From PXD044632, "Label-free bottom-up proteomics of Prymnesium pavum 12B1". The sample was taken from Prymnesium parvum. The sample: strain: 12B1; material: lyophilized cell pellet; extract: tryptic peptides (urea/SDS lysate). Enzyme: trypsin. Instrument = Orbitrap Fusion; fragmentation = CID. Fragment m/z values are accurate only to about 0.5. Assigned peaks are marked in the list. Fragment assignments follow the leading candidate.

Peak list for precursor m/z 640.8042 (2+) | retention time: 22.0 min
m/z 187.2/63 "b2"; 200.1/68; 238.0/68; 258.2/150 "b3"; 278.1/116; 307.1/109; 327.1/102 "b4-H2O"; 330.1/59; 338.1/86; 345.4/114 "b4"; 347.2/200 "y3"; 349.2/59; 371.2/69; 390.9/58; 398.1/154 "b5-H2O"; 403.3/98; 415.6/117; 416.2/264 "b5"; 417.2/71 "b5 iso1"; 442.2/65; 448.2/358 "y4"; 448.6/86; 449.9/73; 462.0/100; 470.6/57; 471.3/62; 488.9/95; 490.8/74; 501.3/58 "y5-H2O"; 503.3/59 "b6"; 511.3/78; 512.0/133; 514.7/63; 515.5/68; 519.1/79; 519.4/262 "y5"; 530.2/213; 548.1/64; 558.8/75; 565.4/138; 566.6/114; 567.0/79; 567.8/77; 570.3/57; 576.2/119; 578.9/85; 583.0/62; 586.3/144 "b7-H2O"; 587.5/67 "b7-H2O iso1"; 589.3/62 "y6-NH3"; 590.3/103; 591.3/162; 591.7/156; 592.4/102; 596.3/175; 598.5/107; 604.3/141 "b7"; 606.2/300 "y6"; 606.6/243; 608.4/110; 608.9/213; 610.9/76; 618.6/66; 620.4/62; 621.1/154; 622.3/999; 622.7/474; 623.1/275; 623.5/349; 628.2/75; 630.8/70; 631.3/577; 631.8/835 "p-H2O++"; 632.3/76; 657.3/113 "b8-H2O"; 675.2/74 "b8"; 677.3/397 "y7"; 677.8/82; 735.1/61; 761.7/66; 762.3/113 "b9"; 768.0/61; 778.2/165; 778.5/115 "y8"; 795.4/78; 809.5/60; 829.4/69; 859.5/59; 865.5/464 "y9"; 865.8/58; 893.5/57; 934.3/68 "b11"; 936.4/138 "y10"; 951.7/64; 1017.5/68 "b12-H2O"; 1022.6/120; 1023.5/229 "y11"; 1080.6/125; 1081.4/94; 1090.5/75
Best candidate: DAASASTASATTAR
Confidence: 99%
Mods: none
Monoisotopic mass: 1279.6004 Da
Precursor error: -5.1 ppm
Explained intensity: 37%
Bonds covered: 10 of 13
Measured neutral mass: 1279.594 Da
Stretches of unproven order: D1-A2, T12-R14